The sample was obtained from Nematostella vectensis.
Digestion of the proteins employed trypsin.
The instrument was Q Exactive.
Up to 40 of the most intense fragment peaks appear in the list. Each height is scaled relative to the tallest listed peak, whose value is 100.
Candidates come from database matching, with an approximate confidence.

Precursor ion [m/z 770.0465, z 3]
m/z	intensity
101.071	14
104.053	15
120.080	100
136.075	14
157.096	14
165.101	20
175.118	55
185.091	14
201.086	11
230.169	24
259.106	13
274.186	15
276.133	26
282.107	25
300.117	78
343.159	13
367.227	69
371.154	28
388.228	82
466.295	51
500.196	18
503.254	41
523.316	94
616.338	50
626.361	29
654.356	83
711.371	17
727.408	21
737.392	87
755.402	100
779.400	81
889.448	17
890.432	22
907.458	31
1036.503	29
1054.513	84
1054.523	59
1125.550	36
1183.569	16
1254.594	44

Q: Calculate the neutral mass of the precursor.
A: (m/z − 1.00728) × 3 = 2307.118 Da.

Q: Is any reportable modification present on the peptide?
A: Yes. Mods: a TMT 6/10/11-plex tag on the N-terminus.

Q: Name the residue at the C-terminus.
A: It is arginine (R).

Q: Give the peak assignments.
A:
175.12	y1 +R
274.19	y2 +V
388.23	y3 +N
503.25	y4 +D
616.34	y5 +L
779.40	y6 +Y
907.46	y7 +Q
1054.52	y8 +F
1183.57	y9 +E
367.23	b1 +[TMT6plex]-H
466.30	b2 +V
523.32	b3 +G
654.36	b4 +M
755.40	b5 +T
1054.51	b8 +PSD
1125.55	b9 +A
1254.59	b10 +E
889.45	y7-18
890.43	y7-17
737.39	b5-18
1036.50	b8-18
626.36	a4
727.41	a5
157.10	internal VG
185.09	internal PS
201.09	internal AE
276.13	internal FQ
282.11	internal PSD-18
300.12	internal PSD
343.16	internal LDN
371.15	internal PSDA
500.20	internal PSDAE
101.07	imm(Q)
104.05	imm(M)
120.08	imm(F)
136.08	imm(Y)
230.17	cleaved tag

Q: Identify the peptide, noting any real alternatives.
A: [TMT6plex]-HVGMTPSDAEFQYLDNVR - secure

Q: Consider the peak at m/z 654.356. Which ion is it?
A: At m/z 654.356: b4, corresponding to the first 4 residues (HVGM), charge 1+.

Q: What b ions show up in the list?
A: b1, b2, b3, b4, b5, b8, b9 and b10.